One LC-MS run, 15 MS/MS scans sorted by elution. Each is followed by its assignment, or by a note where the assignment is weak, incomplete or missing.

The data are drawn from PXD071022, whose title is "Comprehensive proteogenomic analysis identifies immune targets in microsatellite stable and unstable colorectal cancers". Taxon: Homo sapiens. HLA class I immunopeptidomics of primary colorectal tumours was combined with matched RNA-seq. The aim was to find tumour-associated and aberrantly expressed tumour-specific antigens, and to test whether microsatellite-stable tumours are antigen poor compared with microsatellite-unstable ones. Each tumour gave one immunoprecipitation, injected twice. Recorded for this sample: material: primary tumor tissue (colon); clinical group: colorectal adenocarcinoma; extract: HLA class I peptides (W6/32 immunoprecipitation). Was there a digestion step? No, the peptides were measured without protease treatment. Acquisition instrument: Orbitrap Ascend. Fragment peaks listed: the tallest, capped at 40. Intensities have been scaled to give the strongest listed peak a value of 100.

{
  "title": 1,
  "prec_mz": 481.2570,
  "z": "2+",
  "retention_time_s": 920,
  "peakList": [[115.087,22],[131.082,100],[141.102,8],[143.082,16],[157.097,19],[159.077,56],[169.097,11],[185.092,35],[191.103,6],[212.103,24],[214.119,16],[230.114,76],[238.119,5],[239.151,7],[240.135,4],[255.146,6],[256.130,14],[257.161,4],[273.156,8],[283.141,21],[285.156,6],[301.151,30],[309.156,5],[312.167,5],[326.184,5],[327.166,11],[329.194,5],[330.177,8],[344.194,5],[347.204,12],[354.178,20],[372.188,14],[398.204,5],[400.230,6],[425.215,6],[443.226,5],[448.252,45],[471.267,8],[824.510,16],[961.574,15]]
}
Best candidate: SAAAAAATRTA
Probability: 99%
Alternative assignments: none found
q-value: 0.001
From protein: Heterogeneous nuclear ribonucleoprotein D-like (HNRNPDL, O14979)
Position in protein: 98-108
Neutral mass: 960.499 Da
Order not shown by the fragments: S1-A2, T10-A11
Fragment ions: 115.087: internal-AA-CO | 131.082: a_2 | 143.082: internal-AA | 159.077: b_2 | 191.103: y_2 | 212.103: b_3-H2O | 214.119: internal-AAA | 230.114: b_3 | 273.156: a_4 | 283.141: b_4-H2O | 285.156: internal-AAAA | 301.151: b_4 | 329.194: y_3-H2O | 330.177: y_3-NH3 | 344.194: a_5 | 347.204: y_3 | 354.178: b_5-H2O | 372.188: b_5 | 400.230: internal-AATR | 425.215: b_6-H2O | 443.226: b_6 | 448.252: y_4

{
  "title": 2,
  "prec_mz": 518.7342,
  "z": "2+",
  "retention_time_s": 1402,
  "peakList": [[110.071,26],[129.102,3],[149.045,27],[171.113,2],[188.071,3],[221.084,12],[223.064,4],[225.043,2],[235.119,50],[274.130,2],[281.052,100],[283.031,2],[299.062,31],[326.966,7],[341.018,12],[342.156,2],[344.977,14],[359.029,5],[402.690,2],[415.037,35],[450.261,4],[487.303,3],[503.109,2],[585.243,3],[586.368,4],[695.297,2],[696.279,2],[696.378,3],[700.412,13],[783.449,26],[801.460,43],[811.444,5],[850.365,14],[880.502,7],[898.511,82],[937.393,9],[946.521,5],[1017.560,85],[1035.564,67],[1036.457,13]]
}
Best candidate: VSHQAGDHW
Probability: 90%
Alternative assignments: none found
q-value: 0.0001
From protein: Major vault protein (MVP, Q14764)
Position in protein: 349-357
Neutral mass: 1035.454 Da
Order not shown by the fragments: H3-Q4, A5-D7, H8-W9
Fragment ions: 110.071: H immonium | 342.156: y_2 | 585.243: y_5 | 696.279: y_6-NH3 | 850.365: y_7 | 937.393: y_8 | 1036.457: p
Probably mixed in: HPTNVQRLA/2 at m/z 518.29, with 235.119: b_2 | 487.303: y_4 | 586.368: y_5 | 700.412: y_6 | 801.460: y_7 | 898.511: y_8 | 946.521: b_8

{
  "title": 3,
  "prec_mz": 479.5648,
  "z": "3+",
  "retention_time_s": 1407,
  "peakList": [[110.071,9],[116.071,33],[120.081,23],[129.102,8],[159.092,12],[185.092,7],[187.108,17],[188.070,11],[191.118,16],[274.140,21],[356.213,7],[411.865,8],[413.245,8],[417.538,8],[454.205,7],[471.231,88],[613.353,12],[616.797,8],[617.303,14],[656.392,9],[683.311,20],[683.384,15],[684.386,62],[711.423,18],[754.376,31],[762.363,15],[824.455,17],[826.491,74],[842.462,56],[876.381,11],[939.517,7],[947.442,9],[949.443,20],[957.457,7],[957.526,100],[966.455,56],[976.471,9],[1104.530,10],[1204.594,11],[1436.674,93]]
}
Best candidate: RAQDPDHRQQW
Probability: 99%
Alternative assignments: none found
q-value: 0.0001
From protein: Ceramide transfer protein (CERT1, Q9Y5P4)
Position in protein: 98-108
Neutral mass: 1435.673 Da
Order not shown by the fragments: R1-D4, P5-D6, H7-R8
Fragment ions: 110.071: H immonium | 159.092: W immonium | 454.205: b_4-NH3 | 471.231: b_4 | 616.797: b_10^2+ | 683.311: b_6 | 754.376: y_5 | 762.363: internal-PDHRQQ | 966.455: y_7 | 976.471: b_8 | 1104.530: b_9 | 1436.674: p

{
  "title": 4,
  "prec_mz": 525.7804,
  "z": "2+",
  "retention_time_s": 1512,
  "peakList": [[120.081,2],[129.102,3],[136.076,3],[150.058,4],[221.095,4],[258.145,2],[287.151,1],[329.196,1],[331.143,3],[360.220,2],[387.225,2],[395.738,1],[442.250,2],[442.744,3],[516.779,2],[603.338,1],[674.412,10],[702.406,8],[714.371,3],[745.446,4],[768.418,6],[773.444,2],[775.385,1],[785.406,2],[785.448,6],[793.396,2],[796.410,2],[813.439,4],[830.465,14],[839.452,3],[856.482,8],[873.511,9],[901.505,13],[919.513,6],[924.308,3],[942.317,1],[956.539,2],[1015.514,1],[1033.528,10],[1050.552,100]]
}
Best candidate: FRKNGVQAM
Probability: 99%
Alternative assignments: none found
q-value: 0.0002
From protein: Heterogeneous nuclear ribonucleoprotein L (HNRNPL, P14866)
Position in protein: 227-235
Neutral mass: 1049.546 Da
Order not shown by the fragments: F1-G5
Fragment ions: 120.081: F immonium | 150.058: y_1 | 221.095: y_2 | 287.151: b_2-NH3 | 331.143: y_3-H2O | 442.250: b_8-H2O^2+ | 442.744: b_8-NH3^2+ | 516.779: p-H2O^2+ | 603.338: b_5 | 674.412: a_6 | 702.406: b_6 | 813.439: b_7-NH3 | 830.465: b_7 | 873.511: a_8 | 901.505: b_8 | 1050.552: p

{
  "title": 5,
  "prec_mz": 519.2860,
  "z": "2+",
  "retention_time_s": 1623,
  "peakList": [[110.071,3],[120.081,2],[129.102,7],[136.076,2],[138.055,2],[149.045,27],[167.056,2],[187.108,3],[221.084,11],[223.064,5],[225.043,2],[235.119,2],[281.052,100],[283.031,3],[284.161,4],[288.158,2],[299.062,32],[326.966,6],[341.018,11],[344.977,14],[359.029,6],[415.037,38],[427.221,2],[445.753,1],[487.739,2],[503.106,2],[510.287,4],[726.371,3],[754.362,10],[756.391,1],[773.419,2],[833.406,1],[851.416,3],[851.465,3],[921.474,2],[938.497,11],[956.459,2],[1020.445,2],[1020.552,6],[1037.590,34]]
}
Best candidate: VSSKEVNKF
Probability: 60%
Alternative assignments: none found
Neutral mass: 1036.557 Da
Fragment ions: 120.081: F immonium | 187.108: b_2 | 510.287: p-H2O^2+ | 726.371: b_7-H2O | 851.465: y_7 | 921.474: y_8-NH3 | 938.497: y_8

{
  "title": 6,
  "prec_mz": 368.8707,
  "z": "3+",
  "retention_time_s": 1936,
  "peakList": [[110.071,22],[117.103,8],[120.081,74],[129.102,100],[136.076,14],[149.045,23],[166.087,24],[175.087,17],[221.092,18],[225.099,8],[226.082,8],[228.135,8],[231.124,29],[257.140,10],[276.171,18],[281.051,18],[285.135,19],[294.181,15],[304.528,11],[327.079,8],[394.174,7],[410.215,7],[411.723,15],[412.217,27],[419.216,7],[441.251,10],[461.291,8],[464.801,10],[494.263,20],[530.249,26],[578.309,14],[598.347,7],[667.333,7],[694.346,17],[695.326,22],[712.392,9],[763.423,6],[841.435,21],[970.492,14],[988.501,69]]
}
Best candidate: VQNGKHFKF
Probability: 99%
Alternative assignments: none found
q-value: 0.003
From protein: Fatty acid-binding protein, liver (FABP1, P07148)
Position in protein: 42-50
Neutral mass: 1103.590 Da
Order not shown by the fragments: V1-Q2, G4-K5
Fragment ions: 110.071: H immonium | 120.081: F immonium | 166.087: y_1 | 228.135: b_2 | 276.171: y_2-H2O | 294.181: y_2 | 441.251: y_3 | 578.309: y_4 | 763.423: y_6 | 988.501: y_8-NH3

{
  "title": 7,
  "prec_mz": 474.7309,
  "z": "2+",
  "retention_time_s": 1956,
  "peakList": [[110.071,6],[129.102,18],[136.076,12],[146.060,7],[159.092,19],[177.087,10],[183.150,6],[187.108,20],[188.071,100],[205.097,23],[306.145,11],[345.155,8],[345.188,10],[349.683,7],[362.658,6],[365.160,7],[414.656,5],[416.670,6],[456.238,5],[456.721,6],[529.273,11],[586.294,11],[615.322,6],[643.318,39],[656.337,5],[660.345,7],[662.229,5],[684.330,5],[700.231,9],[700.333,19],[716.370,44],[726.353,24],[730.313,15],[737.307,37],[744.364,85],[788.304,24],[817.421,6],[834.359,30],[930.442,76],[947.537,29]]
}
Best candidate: RTSPSGGTW
Probability: 99%
Alternative assignments: none found
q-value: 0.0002
From protein: Ataxin-2 (ATXN2, Q99700)
Position in protein: 665-673
Neutral mass: 947.447 Da
Order not shown by the fragments: R1-S3, P4-S5
Fragment ions: 159.092: W immonium | 205.097: y_1 | 306.145: y_2 | 345.155: y_3-H2O | 345.188: b_3 | 529.273: b_5 | 586.294: b_6 | 615.322: a_7 | 643.318: b_7 | 716.370: a_8 | 726.353: b_8-H2O | 744.364: b_8

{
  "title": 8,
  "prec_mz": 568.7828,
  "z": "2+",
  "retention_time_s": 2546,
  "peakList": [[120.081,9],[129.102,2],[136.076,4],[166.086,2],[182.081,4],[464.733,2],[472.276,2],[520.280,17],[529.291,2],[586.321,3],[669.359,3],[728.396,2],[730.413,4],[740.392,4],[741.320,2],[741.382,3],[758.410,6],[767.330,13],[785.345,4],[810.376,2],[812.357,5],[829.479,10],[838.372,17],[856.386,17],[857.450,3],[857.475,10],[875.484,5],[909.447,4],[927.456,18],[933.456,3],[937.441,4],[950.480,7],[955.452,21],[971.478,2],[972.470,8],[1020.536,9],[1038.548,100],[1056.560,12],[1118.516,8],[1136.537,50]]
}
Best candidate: KTLEQQENF
Probability: 90%
Alternative assignments: none found
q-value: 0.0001
Neutral mass: 1135.551 Da
Order not shown by the fragments: K1-E4, E7-N8
Fragment ions: 120.081: F immonium | 166.086: y_1 | 472.276: b_4 | 728.396: b_6 | 971.478: b_8

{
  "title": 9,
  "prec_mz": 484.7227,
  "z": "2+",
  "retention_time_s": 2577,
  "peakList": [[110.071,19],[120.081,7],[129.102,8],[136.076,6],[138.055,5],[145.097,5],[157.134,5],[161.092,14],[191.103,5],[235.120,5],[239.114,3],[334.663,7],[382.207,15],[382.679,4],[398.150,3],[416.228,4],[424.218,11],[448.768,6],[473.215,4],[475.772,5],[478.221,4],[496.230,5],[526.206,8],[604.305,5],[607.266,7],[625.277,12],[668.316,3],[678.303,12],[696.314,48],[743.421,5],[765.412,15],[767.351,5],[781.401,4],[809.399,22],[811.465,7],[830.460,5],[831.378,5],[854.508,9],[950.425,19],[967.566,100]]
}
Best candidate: HTAYPHGW
Probability: 90%
Alternative assignments: none found
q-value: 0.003
From protein: L-amino-acid oxidase (IL4I1, Q96RQ9)
Position in protein: 482-489
Neutral mass: 967.431 Da
Order not shown by the fragments: A3-Y4, P5-G7
Fragment ions: 110.071: H immonium | 136.076: Y immonium | 239.114: b_2 | 382.679: b_7^2+ | 473.215: b_4 | 478.221: y_4-H2O | 496.230: y_4 | 831.378: y_7

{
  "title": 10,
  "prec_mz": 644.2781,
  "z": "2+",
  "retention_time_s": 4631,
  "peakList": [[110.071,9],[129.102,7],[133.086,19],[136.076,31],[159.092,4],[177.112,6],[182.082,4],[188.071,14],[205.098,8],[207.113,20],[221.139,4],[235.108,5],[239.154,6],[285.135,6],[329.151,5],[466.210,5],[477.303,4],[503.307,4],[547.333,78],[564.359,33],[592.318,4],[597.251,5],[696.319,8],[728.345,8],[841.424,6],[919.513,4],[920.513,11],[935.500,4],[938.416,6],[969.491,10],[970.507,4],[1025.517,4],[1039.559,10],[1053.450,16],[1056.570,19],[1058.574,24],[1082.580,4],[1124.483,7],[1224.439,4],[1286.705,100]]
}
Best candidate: YADNQVMHFY
Probability: 99%
Alternative assignments: none found
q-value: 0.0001
From protein: DNA polymerase epsilon catalytic subunit A (POLE, Q07864)
Position in protein: 1813-1822
Neutral mass: 1286.542 Da
Order not shown by the fragments: N4-Q5
Fragment ions: 110.071: H immonium | 136.076: Y immonium | 182.082: y_1 | 207.113: a_2 | 235.108: b_2 | 329.151: y_2 | 466.210: y_3 | 597.251: y_4 | 696.319: y_5 | 938.416: y_7 | 1053.450: y_8 | 1124.483: y_9

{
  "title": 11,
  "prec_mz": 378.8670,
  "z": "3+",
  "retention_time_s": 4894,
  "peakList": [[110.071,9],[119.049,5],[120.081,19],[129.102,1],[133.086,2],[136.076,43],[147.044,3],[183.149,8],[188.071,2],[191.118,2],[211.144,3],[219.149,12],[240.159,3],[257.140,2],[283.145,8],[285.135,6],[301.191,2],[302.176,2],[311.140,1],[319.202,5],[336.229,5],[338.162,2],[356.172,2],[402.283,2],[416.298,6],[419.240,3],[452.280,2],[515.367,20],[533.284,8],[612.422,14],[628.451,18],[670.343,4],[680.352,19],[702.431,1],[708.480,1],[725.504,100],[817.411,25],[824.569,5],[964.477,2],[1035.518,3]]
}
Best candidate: VAFHFNPRF
Probability: 99%
Alternative assignments: none found
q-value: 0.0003
Neutral mass: 1133.579 Da
Order not shown by the fragments: P7-F9
Fragment ions: 110.071: H immonium | 120.081: F immonium | 356.172: internal-AFH | 419.240: y_3 | 533.284: y_4 | 680.352: y_5 | 817.411: y_6 | 964.477: y_7 | 1035.518: y_8
Probably mixed in: YFVPLVKRL/3 at m/z 378.91, with 311.140: b_2 | 416.298: y_3 | 515.367: y_4 | 628.451: y_5 | 725.504: y_6 | 824.569: y_7

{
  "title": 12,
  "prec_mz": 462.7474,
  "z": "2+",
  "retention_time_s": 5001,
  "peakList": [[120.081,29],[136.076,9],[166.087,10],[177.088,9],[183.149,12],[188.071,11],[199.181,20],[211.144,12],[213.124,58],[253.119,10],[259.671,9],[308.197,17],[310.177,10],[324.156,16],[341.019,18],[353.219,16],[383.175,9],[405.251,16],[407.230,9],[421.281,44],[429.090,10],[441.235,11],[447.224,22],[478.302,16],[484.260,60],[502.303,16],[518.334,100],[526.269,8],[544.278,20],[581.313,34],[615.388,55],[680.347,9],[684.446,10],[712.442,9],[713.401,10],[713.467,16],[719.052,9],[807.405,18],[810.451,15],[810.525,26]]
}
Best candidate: MPALAPPEV
Probability: 90%
Alternative assignments: none found
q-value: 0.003
From protein: GTP-binding nuclear protein Ran (RAN, P62826)
Position in protein: 179-187
Neutral mass: 923.480 Da
Order not shown by the fragments: M1-A5, P7-E8
Fragment ions: 441.235: y_4 | 484.260: b_5 | 581.313: b_6 | 807.405: b_8

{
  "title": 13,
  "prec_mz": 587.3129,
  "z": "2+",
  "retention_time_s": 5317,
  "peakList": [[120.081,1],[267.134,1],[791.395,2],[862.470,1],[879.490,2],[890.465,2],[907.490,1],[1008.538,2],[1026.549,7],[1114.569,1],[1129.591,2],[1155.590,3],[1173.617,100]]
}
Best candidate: RSRGFGFVTF
Probability: 60%
Alternative assignments: none found
Neutral mass: 1172.611 Da
Fragment ions: 120.081: F immonium | 267.134: y_2 | 791.395: b_7-NH3 | 879.490: a_8 | 890.465: b_8-NH3 | 907.490: b_8 | 1008.538: b_9 | 1173.617: p

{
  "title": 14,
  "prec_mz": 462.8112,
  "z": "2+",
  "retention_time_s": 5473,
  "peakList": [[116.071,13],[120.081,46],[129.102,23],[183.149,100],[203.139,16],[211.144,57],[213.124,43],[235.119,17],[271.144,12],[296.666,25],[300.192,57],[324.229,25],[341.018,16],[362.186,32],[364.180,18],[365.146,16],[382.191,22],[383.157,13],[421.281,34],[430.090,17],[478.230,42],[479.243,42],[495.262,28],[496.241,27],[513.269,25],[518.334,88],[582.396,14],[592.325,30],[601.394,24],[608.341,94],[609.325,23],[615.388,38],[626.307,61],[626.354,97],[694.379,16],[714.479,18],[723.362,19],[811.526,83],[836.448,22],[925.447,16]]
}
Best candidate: LPILKEIV
Probability: 35%
Alternative assignments: LPIILTALA (confidence 20%)
Another sequence also explains some of the peaks.
Neutral mass: 923.608 Da
Fragment ions (first sequence): 183.149: a_2 | 211.144: b_2 | 324.229: b_3 | 601.394: y_5 | 714.479: y_6 | 811.526: y_7

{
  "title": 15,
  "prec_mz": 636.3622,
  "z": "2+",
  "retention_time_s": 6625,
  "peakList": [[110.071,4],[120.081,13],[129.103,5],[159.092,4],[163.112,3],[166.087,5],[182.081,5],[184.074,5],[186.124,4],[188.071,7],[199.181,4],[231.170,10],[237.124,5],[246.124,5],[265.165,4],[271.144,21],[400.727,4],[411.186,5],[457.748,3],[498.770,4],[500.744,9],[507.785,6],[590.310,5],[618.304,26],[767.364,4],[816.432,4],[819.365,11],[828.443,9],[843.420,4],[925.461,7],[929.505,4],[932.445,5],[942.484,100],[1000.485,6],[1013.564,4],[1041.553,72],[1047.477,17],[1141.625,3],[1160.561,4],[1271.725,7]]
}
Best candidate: VYAHFPINVVI
Probability: 90%
Alternative assignments: none found
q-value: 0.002
From protein: Large ribosomal subunit protein uL6 (RPL9, P32969)
Position in protein: 95-105
Neutral mass: 1270.710 Da
Order not shown by the fragments: V1-F5, P6-I7, V10-I11
Fragment ions: 110.071: H immonium | 120.081: F immonium | 231.170: y_2 | 590.310: a_5 | 618.304: b_5 | 828.443: b_7 | 925.461: b_8-NH3 | 942.484: b_8 | 1013.564: a_9 | 1041.553: b_9